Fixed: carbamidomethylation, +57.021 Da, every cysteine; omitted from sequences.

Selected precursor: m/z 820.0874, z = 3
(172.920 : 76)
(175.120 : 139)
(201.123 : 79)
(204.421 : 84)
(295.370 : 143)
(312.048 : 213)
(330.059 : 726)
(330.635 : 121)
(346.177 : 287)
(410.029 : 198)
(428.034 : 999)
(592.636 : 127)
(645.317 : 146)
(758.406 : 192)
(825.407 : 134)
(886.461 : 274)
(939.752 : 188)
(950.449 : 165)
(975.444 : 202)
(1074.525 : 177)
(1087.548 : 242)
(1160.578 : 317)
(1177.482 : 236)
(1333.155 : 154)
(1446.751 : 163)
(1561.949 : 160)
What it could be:
* RCTQVLQGATVVAVSDINADNAR - 90%
Chemical formula: C100H172N34O36S
Calculated mass: 2457.2394 Da
Share of listed intensity explained: 16%
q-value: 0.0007
Residues the ladder does not order: R1-V5, G8-A13, V14-A22
Peak labels:
175.120 y1
645.317 b5
758.406 b6
886.461 b7
1074.525 y10

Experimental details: Digest: trypsin.